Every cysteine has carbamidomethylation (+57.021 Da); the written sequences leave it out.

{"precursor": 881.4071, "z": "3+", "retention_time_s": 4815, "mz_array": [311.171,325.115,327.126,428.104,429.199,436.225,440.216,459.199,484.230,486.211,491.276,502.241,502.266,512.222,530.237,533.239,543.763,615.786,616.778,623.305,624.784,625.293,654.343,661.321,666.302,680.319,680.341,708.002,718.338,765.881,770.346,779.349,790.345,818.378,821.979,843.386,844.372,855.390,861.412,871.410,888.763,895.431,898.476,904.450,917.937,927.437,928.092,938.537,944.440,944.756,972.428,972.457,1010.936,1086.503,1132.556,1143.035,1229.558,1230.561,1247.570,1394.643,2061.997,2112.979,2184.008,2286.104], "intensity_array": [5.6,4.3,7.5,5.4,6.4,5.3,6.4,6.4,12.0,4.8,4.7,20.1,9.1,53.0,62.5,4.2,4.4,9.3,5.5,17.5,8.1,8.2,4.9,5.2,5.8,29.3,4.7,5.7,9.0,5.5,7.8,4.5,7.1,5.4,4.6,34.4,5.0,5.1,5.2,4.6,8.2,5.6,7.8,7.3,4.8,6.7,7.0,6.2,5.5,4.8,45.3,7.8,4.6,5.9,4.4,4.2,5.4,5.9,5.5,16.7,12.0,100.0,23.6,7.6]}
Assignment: GWNTAPYLGASEFYLEYGDFDVK
Match probability: 90%
Competing matches: -
Modified residues: none
Chemical formula: C125H168N26O38
Precursor error: -0.7 ppm
Neutral mass: 2641.199 Da
Fragment assignments:
623.31  y5
680.32  y6
843.39  y7
972.43  y8
624.78  y10++
2112.98  y18
2184.01  y19
1143.04  y20++
459.20  b4
530.24  b5
790.35  b7
1247.57  b12
1394.64  b13
615.79  y10-H2O++
917.94  y16-H2O++
512.22  b5-H2O
1229.56  b12-H2O
1230.56  b12-NH3
502.24  a5
502.27  internal PYLGA

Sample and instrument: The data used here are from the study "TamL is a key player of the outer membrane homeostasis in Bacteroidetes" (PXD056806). Sample origin: Flavobacterium johnsoniae. enzyme=trypsin. Note that the instrument was timsTOF Pro.